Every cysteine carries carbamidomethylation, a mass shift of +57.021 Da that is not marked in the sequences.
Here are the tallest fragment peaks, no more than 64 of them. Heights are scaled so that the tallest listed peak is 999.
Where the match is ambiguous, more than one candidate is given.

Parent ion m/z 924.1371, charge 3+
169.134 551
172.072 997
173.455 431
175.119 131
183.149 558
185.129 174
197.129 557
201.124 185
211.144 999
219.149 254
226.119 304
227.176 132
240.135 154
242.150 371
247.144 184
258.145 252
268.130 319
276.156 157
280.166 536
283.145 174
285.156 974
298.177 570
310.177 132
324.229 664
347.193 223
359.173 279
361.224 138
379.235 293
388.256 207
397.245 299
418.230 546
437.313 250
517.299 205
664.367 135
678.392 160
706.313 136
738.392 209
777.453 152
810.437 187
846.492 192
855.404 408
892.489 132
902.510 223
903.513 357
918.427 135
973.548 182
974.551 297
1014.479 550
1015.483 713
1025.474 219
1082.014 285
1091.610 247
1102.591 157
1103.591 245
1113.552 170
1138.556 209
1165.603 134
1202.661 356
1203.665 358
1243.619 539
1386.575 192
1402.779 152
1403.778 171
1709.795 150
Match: NGIPLIIVDDENRENEGDLFVAAEK
Confidence: uncertain
Could also be: NGIPLIIVDDENRENEGDIFVAAEK (uncertain)
Mass alone cannot separate the I and L versions.
Peaks accounted for (best match): 172.07 b2 | 242.15 int VAA | 258.15 y2-18 | 268.13 b3-17 | 276.16 y2 | 285.16 b3 | 324.23 int IPL | 347.19 y3 | 418.23 y4 | 437.31 int IPLI | 517.30 y5 | 664.37 y6 | 777.45 y7 | 918.43 y16(2+) | 1025.47 y18(2+) | 1082.01 y19(2+) | 1138.56 y20(2+) | 1243.62 y22(2+)

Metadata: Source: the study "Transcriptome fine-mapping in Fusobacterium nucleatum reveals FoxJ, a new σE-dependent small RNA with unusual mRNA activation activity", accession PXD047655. The sample was obtained from Fusobacterium nucleatum subsp. nucleatum ATCC 23726. Sample conditions: strain: ATCC 23726; material: cells; genome: NZ_CP028109.1. Peptides were produced with trypsin as the protease. MS/MS on Orbitrap Fusion, fragmentation by HCD.